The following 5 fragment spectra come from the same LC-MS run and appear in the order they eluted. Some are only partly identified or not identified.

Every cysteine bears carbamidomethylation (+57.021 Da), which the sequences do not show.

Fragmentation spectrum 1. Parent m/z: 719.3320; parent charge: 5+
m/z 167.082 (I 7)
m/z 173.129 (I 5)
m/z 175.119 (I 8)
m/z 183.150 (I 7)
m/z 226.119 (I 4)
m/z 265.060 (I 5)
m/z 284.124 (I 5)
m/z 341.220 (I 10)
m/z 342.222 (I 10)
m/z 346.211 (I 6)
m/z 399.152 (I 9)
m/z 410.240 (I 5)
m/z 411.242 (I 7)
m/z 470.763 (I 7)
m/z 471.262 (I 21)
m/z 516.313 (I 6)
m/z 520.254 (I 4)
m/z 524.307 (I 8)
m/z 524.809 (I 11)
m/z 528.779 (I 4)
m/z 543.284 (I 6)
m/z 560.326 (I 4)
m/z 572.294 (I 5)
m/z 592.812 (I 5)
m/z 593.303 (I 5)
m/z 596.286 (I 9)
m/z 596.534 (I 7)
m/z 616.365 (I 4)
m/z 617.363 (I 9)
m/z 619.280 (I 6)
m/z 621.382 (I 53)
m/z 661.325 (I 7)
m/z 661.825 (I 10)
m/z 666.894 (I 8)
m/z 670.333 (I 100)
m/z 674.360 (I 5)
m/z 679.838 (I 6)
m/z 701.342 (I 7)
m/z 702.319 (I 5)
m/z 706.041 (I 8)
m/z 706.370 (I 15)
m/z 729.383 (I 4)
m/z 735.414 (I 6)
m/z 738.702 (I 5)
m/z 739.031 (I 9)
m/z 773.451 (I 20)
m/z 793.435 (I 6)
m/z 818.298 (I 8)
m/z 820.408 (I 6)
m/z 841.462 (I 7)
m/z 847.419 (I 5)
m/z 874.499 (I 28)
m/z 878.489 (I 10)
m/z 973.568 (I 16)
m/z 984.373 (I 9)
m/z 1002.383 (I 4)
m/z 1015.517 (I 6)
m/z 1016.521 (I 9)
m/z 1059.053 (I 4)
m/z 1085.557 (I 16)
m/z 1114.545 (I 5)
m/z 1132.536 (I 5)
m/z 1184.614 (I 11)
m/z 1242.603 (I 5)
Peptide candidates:
#1 TPS[Phospho]PPEEPSPLPS[Phospho]PTAS[Phospho]PNHTLAPASPAPVRPR (weak, 40%)
#2 T[Phospho]PSPPEEPSPLPS[Phospho]PTAS[Phospho]PNHTLAPASPAPVRPR (very weak, 20%)
#3 TPS[Phospho]PPEEPSPLPS[Phospho]PT[Phospho]ASPNHTLAPASPAPVRPR (very weak, 5%)
What each peak is (top candidate):
m/z 167.082 (I 7) <n/a>
m/z 173.129 (I 5) <n/a>
m/z 175.119 (I 8) <y1>
m/z 183.150 (I 7) <n/a>
m/z 226.119 (I 4) <n/a>
m/z 265.060 (I 5) <n/a>
m/z 284.124 (I 5) <n/a>
m/z 341.220 (I 10) <n/a>
m/z 342.222 (I 10) <n/a>
m/z 346.211 (I 6) <n/a>
m/z 399.152 (I 9) <n/a>
m/z 410.240 (I 5) <n/a>
m/z 411.242 (I 7) <y12^3>
m/z 470.763 (I 7) <n/a>
m/z 471.262 (I 21) <n/a>
m/z 516.313 (I 6) <n/a>
m/z 520.254 (I 4) <n/a>
m/z 524.307 (I 8) <y10^2>
m/z 524.809 (I 11) <n/a>
m/z 528.779 (I 4) <n/a>
m/z 543.284 (I 6) <n/a>
m/z 560.326 (I 4) <n/a>
m/z 572.294 (I 5) <n/a>
m/z 592.812 (I 5) <n/a>
m/z 593.303 (I 5) <n/a>
m/z 596.286 (I 9) <n/a>
m/z 596.534 (I 7) <n/a>
m/z 616.365 (I 4) <y12^2>
m/z 617.363 (I 9) <n/a>
m/z 619.280 (I 6) <n/a>
m/z 621.382 (I 53) <n/a>
m/z 661.325 (I 7) <n/a>
m/z 661.825 (I 10) <n/a>
m/z 666.894 (I 8) <y13^2>
m/z 670.333 (I 100) <n/a>
m/z 674.360 (I 5) <n/a>
m/z 679.838 (I 6) <n/a>
m/z 701.342 (I 7) <n/a>
m/z 702.319 (I 5) <n/a>
m/z 706.041 (I 8) <n/a>
m/z 706.370 (I 15) <y20^3>
m/z 729.383 (I 4) <n/a>
m/z 735.414 (I 6) <y14^2>
m/z 738.702 (I 5) <n/a>
m/z 739.031 (I 9) <n/a>
m/z 773.451 (I 20) <n/a>
m/z 793.435 (I 6) <n/a>
m/z 818.298 (I 8) <b7>
m/z 820.408 (I 6) <n/a>
m/z 841.462 (I 7) <n/a>
m/z 847.419 (I 5) <n/a>
m/z 874.499 (I 28) <n/a>
m/z 878.489 (I 10) <n/a>
m/z 973.568 (I 16) <n/a>
m/z 984.373 (I 9) <b9-18>
m/z 1002.383 (I 4) <b9>
m/z 1015.517 (I 6) <n/a>
m/z 1016.521 (I 9) <n/a>
m/z 1059.053 (I 4) <y20^2>
m/z 1085.557 (I 16) <n/a>
m/z 1114.545 (I 5) <b11-98>
m/z 1132.536 (I 5) <n/a>
m/z 1184.614 (I 11) <n/a>
m/z 1242.603 (I 5) <n/a>

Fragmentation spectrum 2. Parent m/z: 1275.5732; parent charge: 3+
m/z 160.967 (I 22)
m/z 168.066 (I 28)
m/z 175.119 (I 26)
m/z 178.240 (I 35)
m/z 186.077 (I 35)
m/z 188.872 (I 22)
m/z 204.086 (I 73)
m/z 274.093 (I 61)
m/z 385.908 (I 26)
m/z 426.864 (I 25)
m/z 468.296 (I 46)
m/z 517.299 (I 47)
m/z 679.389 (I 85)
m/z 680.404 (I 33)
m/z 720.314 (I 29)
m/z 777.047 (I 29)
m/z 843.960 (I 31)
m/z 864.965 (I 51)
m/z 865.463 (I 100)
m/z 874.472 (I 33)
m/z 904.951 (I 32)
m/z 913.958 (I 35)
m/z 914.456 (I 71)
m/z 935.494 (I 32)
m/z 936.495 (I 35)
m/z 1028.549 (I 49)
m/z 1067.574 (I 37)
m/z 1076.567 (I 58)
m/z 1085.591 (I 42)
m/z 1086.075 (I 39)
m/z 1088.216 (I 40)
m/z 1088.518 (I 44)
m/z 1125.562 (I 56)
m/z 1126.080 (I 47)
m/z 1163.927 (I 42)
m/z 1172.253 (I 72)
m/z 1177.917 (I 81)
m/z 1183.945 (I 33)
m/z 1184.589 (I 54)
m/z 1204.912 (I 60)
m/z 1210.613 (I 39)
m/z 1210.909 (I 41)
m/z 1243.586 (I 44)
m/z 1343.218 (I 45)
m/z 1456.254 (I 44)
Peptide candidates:
#1 GMYDGPVFDLTTT[Phospho]PKGGT[Phospho]PAGSTRGS[Phospho]PTRPNPPVR (very weak, 25%)
#2 GMYDGPVFDLT[Phospho]TTPKGGT[Phospho]PAGSTRGS[Phospho]PTRPNPPVR (very weak, 5%)
#3 GMYDGPVFDLTT[Phospho]TPKGGT[Phospho]PAGSTRGS[Phospho]PTRPNPPVR (very weak, 5%)
What each peak is (top candidate):
m/z 160.967 (I 22) <n/a>
m/z 168.066 (I 28) <n/a>
m/z 175.119 (I 26) <y1>
m/z 178.240 (I 35) <n/a>
m/z 186.077 (I 35) <n/a>
m/z 188.872 (I 22) <n/a>
m/z 204.086 (I 73) <n/a>
m/z 274.093 (I 61) <n/a>
m/z 385.908 (I 26) <n/a>
m/z 426.864 (I 25) <n/a>
m/z 468.296 (I 46) <y4>
m/z 517.299 (I 47) <y9^2>
m/z 679.389 (I 85) <y6>
m/z 680.404 (I 33) <n/a>
m/z 720.314 (I 29) <b7>
m/z 777.047 (I 29) <n/a>
m/z 843.960 (I 31) <n/a>
m/z 864.965 (I 51) <y17-98^2>
m/z 865.463 (I 100) <y17-98^2 13C>
m/z 874.472 (I 33) <n/a>
m/z 904.951 (I 32) <y17-18^2>
m/z 913.958 (I 35) <y17^2>
m/z 914.456 (I 71) <y17^2 13C>
m/z 935.494 (I 32) <n/a>
m/z 936.495 (I 35) <n/a>
m/z 1028.549 (I 49) <n/a>
m/z 1067.574 (I 37) <n/a>
m/z 1076.567 (I 58) <n/a>
m/z 1085.591 (I 42) <n/a>
m/z 1086.075 (I 39) <n/a>
m/z 1088.216 (I 40) <n/a>
m/z 1088.518 (I 44) <n/a>
m/z 1125.562 (I 56) <n/a>
m/z 1126.080 (I 47) <n/a>
m/z 1163.927 (I 42) <n/a>
m/z 1172.253 (I 72) <n/a>
m/z 1177.917 (I 81) <n/a>
m/z 1183.945 (I 33) <n/a>
m/z 1184.589 (I 54) <n/a>
m/z 1204.912 (I 60) <n/a>
m/z 1210.613 (I 39) <n/a>
m/z 1210.909 (I 41) <n/a>
m/z 1243.586 (I 44) <n/a>
m/z 1343.218 (I 45) <n/a>
m/z 1456.254 (I 44) <n/a>

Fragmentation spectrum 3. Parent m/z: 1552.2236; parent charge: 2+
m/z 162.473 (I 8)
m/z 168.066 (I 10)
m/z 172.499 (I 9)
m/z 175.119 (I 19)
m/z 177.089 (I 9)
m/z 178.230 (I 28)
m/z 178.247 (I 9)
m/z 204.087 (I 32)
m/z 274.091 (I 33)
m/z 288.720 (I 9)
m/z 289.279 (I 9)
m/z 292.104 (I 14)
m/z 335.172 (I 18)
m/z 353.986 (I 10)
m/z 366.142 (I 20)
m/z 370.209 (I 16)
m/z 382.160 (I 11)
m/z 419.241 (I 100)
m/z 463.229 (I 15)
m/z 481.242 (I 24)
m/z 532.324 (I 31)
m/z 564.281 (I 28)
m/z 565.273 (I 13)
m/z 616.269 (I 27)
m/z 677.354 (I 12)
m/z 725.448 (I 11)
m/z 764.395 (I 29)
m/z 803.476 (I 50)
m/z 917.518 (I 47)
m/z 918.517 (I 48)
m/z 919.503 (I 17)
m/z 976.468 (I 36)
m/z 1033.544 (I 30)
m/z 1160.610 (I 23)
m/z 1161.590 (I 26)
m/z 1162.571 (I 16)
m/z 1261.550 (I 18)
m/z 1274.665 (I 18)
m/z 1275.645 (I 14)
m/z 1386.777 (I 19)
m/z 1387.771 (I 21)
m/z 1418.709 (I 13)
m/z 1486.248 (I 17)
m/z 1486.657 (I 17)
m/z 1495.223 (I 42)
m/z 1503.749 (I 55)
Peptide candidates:
#1 PGPTQT[Phospho]LSPNGENNNDIIQDN[Deamidated]GTIIPFR (strong, 85%)
What each peak is:
m/z 162.473 (I 8) <n/a>
m/z 168.066 (I 10) <n/a>
m/z 172.499 (I 9) <n/a>
m/z 175.119 (I 19) <y1>
m/z 177.089 (I 9) <n/a>
m/z 178.230 (I 28) <n/a>
m/z 178.247 (I 9) <n/a>
m/z 204.087 (I 32) <n/a>
m/z 274.091 (I 33) <n/a>
m/z 288.720 (I 9) <n/a>
m/z 289.279 (I 9) <n/a>
m/z 292.104 (I 14) <n/a>
m/z 335.172 (I 18) <b4-18>
m/z 353.986 (I 10) <n/a>
m/z 366.142 (I 20) <n/a>
m/z 370.209 (I 16) <n/a>
m/z 382.160 (I 11) <n/a>
m/z 419.241 (I 100) <y3>
m/z 463.229 (I 15) <b5-18>
m/z 481.242 (I 24) <b5>
m/z 532.324 (I 31) <y4>
m/z 564.281 (I 28) <b6-98>
m/z 565.273 (I 13) <n/a>
m/z 616.269 (I 27) <n/a>
m/z 677.354 (I 12) <b7-98>
m/z 725.448 (I 11) <n/a>
m/z 764.395 (I 29) <b8-98>
m/z 803.476 (I 50) <y7>
m/z 917.518 (I 47) <n/a>
m/z 918.517 (I 48) <y8>
m/z 919.503 (I 17) <n/a>
m/z 976.468 (I 36) <n/a>
m/z 1033.544 (I 30) <y9>
m/z 1160.610 (I 23) <n/a>
m/z 1161.590 (I 26) <y10>
m/z 1162.571 (I 16) <n/a>
m/z 1261.550 (I 18) <n/a>
m/z 1274.665 (I 18) <y11>
m/z 1275.645 (I 14) <n/a>
m/z 1386.777 (I 19) <n/a>
m/z 1387.771 (I 21) <y12>
m/z 1418.709 (I 13) <n/a>
m/z 1486.248 (I 17) <n/a>
m/z 1486.657 (I 17) <n/a>
m/z 1495.223 (I 42) <n/a>
m/z 1503.749 (I 55) <n/a>

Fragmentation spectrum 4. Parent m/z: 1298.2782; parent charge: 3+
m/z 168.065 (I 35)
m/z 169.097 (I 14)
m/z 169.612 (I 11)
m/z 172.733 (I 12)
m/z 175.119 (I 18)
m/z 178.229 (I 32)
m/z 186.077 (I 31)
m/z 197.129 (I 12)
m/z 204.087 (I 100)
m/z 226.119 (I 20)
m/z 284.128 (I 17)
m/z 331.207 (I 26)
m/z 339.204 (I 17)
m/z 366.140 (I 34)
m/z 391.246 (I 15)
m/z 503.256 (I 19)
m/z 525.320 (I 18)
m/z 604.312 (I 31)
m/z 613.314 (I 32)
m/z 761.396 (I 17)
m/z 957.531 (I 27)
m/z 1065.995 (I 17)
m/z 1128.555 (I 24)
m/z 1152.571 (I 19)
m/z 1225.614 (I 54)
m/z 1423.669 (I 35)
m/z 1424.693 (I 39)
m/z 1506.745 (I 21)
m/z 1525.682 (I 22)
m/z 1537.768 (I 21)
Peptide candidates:
#1 VYCVEGTPINFSTATSLSDLTIES[Phospho]PPNELATGDGVR with an M+2 precursor (weak, 55%)
What each peak is:
m/z 168.065 (I 35) <n/a>
m/z 169.097 (I 14) <n/a>
m/z 169.612 (I 11) <n/a>
m/z 172.733 (I 12) <n/a>
m/z 175.119 (I 18) <y1>
m/z 178.229 (I 32) <n/a>
m/z 186.077 (I 31) <n/a>
m/z 197.129 (I 12) <n/a>
m/z 204.087 (I 100) <n/a>
m/z 226.119 (I 20) <n/a>
m/z 284.128 (I 17) <n/a>
m/z 331.207 (I 26) <y3>
m/z 339.204 (I 17) <n/a>
m/z 366.140 (I 34) <n/a>
m/z 391.246 (I 15) <n/a>
m/z 503.256 (I 19) <y5>
m/z 525.320 (I 18) <n/a>
m/z 604.312 (I 31) <y6>
m/z 613.314 (I 32) <y12^2>
m/z 761.396 (I 17) <n/a>
m/z 957.531 (I 27) <n/a>
m/z 1065.995 (I 17) <n/a>
m/z 1128.555 (I 24) <y11>
m/z 1152.571 (I 19) <n/a>
m/z 1225.614 (I 54) <y12>
m/z 1423.669 (I 35) <y14-98>
m/z 1424.693 (I 39) <n/a>
m/z 1506.745 (I 21) <n/a>
m/z 1525.682 (I 22) <n/a>
m/z 1537.768 (I 21) <n/a>

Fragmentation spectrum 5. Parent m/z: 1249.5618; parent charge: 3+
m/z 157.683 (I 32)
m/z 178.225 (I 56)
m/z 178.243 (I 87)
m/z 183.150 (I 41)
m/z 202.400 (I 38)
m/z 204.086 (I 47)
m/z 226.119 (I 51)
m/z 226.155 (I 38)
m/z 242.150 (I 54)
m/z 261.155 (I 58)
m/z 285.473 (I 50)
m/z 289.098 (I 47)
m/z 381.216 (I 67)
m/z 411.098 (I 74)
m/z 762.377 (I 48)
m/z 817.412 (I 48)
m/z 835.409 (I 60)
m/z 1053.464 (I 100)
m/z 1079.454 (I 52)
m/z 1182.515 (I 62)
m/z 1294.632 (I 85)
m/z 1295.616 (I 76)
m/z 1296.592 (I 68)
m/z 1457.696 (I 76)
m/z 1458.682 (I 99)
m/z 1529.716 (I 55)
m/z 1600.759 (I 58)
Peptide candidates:
#1 SPLTICYPEYAGSNTYEEAAAYIQ[Deamidated]CQFEDLNK (moderate, 80%)
What each peak is:
m/z 157.683 (I 32) <n/a>
m/z 178.225 (I 56) <n/a>
m/z 178.243 (I 87) <n/a>
m/z 183.150 (I 41) <n/a>
m/z 202.400 (I 38) <n/a>
m/z 204.086 (I 47) <n/a>
m/z 226.119 (I 51) <n/a>
m/z 226.155 (I 38) <n/a>
m/z 242.150 (I 54) <n/a>
m/z 261.155 (I 58) <y2>
m/z 285.473 (I 50) <n/a>
m/z 289.098 (I 47) <n/a>
m/z 381.216 (I 67) <b4-18>
m/z 411.098 (I 74) <n/a>
m/z 762.377 (I 48) <n/a>
m/z 817.412 (I 48) <b7-18>
m/z 835.409 (I 60) <b7>
m/z 1053.464 (I 100) <y8>
m/z 1079.454 (I 52) <n/a>
m/z 1182.515 (I 62) <y9>
m/z 1294.632 (I 85) <n/a>
m/z 1295.616 (I 76) <b11>
m/z 1296.592 (I 68) <n/a>
m/z 1457.696 (I 76) <n/a>
m/z 1458.682 (I 99) <y11>
m/z 1529.716 (I 55) <y12>
m/z 1600.759 (I 58) <y13>

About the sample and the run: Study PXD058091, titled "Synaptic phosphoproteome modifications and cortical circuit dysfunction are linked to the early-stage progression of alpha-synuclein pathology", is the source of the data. Organism: Mus musculus. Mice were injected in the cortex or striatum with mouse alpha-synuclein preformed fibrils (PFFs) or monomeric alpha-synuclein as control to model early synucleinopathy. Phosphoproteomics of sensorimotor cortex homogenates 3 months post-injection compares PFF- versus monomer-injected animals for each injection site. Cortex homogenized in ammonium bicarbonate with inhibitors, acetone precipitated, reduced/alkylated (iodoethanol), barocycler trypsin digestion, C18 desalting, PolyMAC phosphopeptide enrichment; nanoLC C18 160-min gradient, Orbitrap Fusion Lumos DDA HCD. Sample details: strain: C57; material: sensorimotor cortex homogenate; treatment: alpha-synuclein preformed fibrils; time: 3 months post-injection; extract: phosphopeptide enrichment (PolyMAC). Proteins were proteolysed with trypsin. The instrument was Orbitrap Fusion Lumos, and the fragmentation method was HCD.